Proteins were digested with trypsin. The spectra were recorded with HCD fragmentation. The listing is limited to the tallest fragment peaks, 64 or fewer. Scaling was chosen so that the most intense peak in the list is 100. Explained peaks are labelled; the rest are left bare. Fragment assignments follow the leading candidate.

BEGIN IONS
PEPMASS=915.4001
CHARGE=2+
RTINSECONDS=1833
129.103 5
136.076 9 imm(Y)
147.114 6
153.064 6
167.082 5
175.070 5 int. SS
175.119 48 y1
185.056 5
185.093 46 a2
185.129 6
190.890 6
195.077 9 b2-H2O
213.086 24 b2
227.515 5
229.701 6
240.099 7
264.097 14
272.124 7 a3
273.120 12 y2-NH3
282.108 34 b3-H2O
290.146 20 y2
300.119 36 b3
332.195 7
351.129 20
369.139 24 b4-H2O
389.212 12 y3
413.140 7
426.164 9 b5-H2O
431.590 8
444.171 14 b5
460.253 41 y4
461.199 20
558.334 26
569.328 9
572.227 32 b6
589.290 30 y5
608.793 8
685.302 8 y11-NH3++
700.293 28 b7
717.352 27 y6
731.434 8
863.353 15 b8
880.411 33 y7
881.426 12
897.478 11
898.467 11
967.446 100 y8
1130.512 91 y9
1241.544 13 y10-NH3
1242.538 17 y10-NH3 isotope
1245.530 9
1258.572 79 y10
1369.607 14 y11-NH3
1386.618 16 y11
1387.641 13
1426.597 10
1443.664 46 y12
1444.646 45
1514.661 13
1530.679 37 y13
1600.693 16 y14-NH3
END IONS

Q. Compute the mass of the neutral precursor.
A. First m/z − 1.00728, then × 2: 1828.786 Da.

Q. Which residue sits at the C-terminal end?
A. The residue is arginine (R).

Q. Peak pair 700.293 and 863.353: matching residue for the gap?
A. The gap equals 163.060 and corresponds to tyrosine (Y), which has a residue mass of 163.063.

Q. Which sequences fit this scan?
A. DPSSGQQYSYQEAVDR (very strong, 99%)

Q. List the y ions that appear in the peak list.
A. y1, y2, y3, y4, y5, y6, y7, y8, y9, y10, y11, y12 and y13.

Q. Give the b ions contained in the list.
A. b2, b3, b5, b6, b7 and b8.

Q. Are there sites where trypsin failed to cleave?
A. No, none.

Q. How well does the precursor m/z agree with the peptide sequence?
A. m/z (calc) = 915.4005; error = -0.4 ppm.